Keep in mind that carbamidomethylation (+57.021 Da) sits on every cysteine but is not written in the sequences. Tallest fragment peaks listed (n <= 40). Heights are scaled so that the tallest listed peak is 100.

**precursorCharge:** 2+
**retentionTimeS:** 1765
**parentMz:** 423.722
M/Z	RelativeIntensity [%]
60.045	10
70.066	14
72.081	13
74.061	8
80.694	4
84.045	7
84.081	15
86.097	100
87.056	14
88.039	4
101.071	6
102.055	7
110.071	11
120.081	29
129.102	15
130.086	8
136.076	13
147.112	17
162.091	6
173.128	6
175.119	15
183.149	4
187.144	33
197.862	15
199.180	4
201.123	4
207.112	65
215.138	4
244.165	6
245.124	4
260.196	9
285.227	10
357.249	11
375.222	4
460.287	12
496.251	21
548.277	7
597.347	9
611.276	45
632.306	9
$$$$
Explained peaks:
| m/z | ion |
|---|---|
| 147.112 | y(1) +K |
| 260.196 | y(2) +I |
| 357.249 | y(3) +P |
| 632.306 | y(5) +DC |
| 215.138 | b(2) +TL |
| 129.102 | y(1)-H2O |
| 130.086 | y(1)-NH3 |
| 74.061 | a(1) |
| 187.144 | a(2) |
| 70.066 | Imm-P |
| 84.081 | Imm-K-NH3 |
| 86.097 | Imm-L/I |
| 88.039 | Imm-D |
Putative peptide: TLDCPIK
Chance of being right: 98%
Explained intensity: 41%; Bonds covered: 4 of 6; Protein match: NIF3-like protein 1 (G4LY02); Residues: 244-250; Taxon: Schistosoma mansoni; Order not shown by the fragments: T1-L2, D3-C4

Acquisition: organism=Schistosoma mansoni. Experimental condition: material: esophageal fragment of adult worm; time: adult, 45 days after mouse infection. The digestion used trypsin. Mass spectrometer used: Q Exactive HF.